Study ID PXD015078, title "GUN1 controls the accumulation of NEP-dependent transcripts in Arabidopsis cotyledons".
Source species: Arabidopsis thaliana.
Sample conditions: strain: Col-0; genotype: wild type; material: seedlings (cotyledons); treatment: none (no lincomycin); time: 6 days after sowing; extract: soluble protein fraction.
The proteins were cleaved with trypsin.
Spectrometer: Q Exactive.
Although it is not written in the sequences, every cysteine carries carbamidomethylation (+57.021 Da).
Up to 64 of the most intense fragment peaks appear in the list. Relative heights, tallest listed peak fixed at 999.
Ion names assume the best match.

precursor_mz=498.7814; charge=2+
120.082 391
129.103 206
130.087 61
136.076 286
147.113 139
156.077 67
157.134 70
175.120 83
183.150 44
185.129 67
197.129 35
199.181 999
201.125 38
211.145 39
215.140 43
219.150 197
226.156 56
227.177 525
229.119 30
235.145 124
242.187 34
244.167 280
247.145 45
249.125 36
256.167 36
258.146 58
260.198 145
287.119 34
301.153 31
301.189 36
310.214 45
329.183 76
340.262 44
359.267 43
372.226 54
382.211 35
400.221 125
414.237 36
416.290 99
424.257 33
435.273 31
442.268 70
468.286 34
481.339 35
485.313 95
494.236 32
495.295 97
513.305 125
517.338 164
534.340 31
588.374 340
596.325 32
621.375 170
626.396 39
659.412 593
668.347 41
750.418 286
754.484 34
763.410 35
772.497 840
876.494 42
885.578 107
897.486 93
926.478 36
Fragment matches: y1 = 175.120, y3 = 435.273, y4 = 534.340, y5 = 621.375, y6 = 750.418, y7 = 897.486, b2 = 247.145, a2 = 219.150, immonium F = 120.082
Leading candidate: VFESVLFR
Reliability: 0.99
Competing matches: none close
Calculated mass: 995.5440 Da
Mass error: +4.2 ppm
Share of listed intensity explained: 16%
Bonds covered: 6 of 7
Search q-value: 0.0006
Measured neutral mass: 995.548 Da
Order not shown by the fragments: L6-F7